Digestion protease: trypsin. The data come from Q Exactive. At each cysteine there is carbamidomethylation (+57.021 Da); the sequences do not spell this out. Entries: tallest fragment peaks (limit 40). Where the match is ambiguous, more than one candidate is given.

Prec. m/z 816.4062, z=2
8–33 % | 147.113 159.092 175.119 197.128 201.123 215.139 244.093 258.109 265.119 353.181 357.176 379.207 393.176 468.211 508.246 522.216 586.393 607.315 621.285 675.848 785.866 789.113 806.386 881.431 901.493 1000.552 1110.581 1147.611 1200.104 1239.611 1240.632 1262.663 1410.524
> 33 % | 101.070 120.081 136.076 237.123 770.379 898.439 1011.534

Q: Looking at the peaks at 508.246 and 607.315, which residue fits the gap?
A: The step is 99.069; valine (V) has residue mass 99.068 and matches it.

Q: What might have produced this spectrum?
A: {"TYQEVIQYVEGFR": "99%"}

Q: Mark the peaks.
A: Imm-Q = 101.070, Imm-F = 120.081, Imm-Y = 136.076, y1+ = 175.119, a2+ = 237.123, int QE = 258.109, b2+ = 265.119, int QEV = 357.176, y3+ = 379.207, b3+ = 393.176, y4+ = 508.246, b4+ = 522.216, y5+ = 607.315, b5+ = 621.285, y6+ = 770.379, y7+ = 898.439, y8+ = 1011.534, y9+ = 1110.581, y10+ = 1239.611

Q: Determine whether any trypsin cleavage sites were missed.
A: None were missed.

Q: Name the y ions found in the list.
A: y1, y3, y4, y5, y6, y7, y8, y9 and y10.

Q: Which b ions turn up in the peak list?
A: b2, b3, b4 and b5.

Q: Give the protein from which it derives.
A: Dynein heavy chain at 62B (Dhc62B, Q7KVA7), residues 402 to 414.